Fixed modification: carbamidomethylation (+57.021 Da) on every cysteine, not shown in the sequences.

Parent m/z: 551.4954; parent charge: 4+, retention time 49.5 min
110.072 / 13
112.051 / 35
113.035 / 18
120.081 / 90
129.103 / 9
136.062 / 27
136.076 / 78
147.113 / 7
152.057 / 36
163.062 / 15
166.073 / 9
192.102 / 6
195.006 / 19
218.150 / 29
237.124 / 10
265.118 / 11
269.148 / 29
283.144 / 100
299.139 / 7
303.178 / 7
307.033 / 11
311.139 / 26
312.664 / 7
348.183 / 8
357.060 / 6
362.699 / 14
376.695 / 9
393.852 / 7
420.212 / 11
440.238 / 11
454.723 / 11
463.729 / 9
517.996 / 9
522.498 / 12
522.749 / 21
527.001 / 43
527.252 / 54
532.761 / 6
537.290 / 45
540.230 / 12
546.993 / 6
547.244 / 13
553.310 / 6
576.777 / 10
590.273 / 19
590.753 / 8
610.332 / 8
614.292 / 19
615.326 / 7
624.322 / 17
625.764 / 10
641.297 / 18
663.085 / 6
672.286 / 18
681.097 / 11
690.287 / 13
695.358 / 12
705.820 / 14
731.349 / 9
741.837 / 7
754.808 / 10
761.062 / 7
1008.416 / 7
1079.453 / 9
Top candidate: FRLS[Phospho]EHSSPEEEASPHQR
Assignment confidence: 0.90
Next best: FRLSEHS[Phospho]SPEEEASPHQR (0.05)
Localization is not certain.
Molecular formula: C89H136N29O35P
Monoisotopic mass: 2201.9491 Da
Precursor error: +1.5 ppm
Share of listed intensity explained: 43%
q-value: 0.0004
Protein match: Protein phosphatase 1 regulatory subunit 1B (PPP1R1B, Q9UD71)
Location: 39-56
Protein's organism: Homo sapiens
Order not fixed by the main ion series: F1-S8, P9-E10, Q17-R18
Annotation (best match):
110.072 / 13 (imm(H))
112.051 / 35 (?)
113.035 / 18 (?)
120.081 / 90 (imm(F))
129.103 / 9 (?)
136.062 / 27 (?)
136.076 / 78 (?)
147.113 / 7 (?)
152.057 / 36 (?)
163.062 / 15 (?)
166.073 / 9 (?)
192.102 / 6 (?)
195.006 / 19 (?)
218.150 / 29 (?)
237.124 / 10 (?)
265.118 / 11 (?)
269.148 / 29 (y4^2)
283.144 / 100 (?)
299.139 / 7 (?)
303.178 / 7 (y2)
307.033 / 11 (?)
311.139 / 26 (?)
312.664 / 7 (y5^2)
348.183 / 8 (y6^2)
357.060 / 6 (?)
362.699 / 14 (?)
376.695 / 9 (b6-H3PO4^2)
393.852 / 7 (y10^3)
420.212 / 11 (b7-H3PO4^2)
440.238 / 11 (y3)
454.723 / 11 (?)
463.729 / 9 (b8-H3PO4^2)
517.996 / 9 (?)
522.498 / 12 (?)
522.749 / 21 (?)
527.001 / 43 (prec-H3PO4^4)
527.252 / 54 (prec-H3PO4^4 isotope)
532.761 / 6 (?)
537.290 / 45 (y4)
540.230 / 12 (?)
546.993 / 6 (prec-H2O^4)
547.244 / 13 (prec-NH3^4)
553.310 / 6 (?)
576.777 / 10 (b10-H3PO4^2)
590.273 / 19 (y10^2)
590.753 / 8 (?)
610.332 / 8 (?)
614.292 / 19 (?)
615.326 / 7 (b5-H3PO4)
624.322 / 17 (y5)
625.764 / 10 (b10^2)
641.297 / 18 (b11-H3PO4^2)
663.085 / 6 (?)
672.286 / 18 (?)
681.097 / 11 (?)
690.287 / 13 (b11^2)
695.358 / 12 (y6)
705.820 / 14 (b12-H3PO4^2)
731.349 / 9 (?)
741.837 / 7 (?)
754.808 / 10 (b12^2)
761.062 / 7 (?)
1008.416 / 7 (?)
1079.453 / 9 (?)

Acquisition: The sample comes from Homo sapiens. Peptides were produced with trypsin as the protease. Which instrument and fragmentation? Q Exactive HF and HCD.